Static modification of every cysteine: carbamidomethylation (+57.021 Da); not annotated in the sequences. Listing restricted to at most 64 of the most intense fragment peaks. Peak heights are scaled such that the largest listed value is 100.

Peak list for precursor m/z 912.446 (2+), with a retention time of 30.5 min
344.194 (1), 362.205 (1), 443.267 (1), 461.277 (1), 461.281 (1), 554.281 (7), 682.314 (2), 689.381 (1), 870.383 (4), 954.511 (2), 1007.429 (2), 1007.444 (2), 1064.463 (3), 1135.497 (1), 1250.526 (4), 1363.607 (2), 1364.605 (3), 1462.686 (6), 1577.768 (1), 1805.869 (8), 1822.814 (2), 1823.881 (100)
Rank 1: FTIVLDAGHGGSDHGANR
Chance of being right: 90%
Formula: C77H118N26O26
Intensity explained: 89%
Cleavages seen: 8 of 17
Stretches of unproven order: F1-I3, G10-D13, H14-R18
Fragment ions: parent 1823.881 | y5 554.281 | y15 1462.686 | y9 870.383 | y13 1250.526 | y11 1064.463 | y10 1007.444 | y14++ 682.314 | b9 954.511 | y14 1363.607 | b3 362.205 | b3-H2O 344.194 | y12 1135.497 | b4-H2O 443.267 | b6 689.381 | b4 461.277

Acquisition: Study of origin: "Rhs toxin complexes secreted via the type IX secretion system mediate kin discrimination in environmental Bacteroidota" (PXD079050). Sample source (organism): Chryseobacterium nematophagum. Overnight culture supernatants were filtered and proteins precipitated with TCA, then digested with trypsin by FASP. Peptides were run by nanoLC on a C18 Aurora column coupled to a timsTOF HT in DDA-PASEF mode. Conditions of this sample: material: culture supernatant (secreted proteins); time: overnight culture; extract: TCA precipitation. The protease here was trypsin. Mass spectrometer: timsTOF HT.